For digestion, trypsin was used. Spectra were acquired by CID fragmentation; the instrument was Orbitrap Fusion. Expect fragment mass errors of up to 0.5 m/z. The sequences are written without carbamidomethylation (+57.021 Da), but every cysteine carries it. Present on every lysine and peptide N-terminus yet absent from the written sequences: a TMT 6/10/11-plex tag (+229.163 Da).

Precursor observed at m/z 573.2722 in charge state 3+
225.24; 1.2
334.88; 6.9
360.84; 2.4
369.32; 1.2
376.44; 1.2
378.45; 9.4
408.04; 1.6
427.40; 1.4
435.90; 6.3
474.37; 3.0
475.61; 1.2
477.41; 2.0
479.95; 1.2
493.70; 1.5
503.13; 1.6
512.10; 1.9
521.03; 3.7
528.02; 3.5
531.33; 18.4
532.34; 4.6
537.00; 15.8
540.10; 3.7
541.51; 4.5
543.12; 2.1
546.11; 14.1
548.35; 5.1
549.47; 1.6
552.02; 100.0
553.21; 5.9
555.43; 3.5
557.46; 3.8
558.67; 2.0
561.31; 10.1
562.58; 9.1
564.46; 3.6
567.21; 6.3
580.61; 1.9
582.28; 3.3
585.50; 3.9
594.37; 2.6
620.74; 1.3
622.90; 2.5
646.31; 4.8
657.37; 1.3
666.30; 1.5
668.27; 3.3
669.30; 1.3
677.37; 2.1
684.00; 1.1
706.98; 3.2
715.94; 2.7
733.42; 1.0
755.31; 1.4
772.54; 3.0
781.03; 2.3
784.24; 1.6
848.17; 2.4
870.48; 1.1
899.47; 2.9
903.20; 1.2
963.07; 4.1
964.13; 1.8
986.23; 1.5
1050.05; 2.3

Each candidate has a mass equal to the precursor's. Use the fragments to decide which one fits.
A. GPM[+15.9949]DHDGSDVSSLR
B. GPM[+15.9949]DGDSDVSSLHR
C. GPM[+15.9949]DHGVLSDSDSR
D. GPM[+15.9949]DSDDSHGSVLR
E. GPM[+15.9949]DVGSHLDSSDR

The answer is D.

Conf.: very strong
Fragment assignments: 474.37 (y(4)), 334.88 (y(6)^2+), 378.45 (y(7)^2+), 870.48 (y(8)), 435.90 (y(8)^2+), 537.00 (y(10)^2+), 646.31 (b(4)), 622.90 (b(10)^2+), 715.94 (b(12)^2+), 772.54 (b(13)^2+), 531.33 (y(5) or b(3))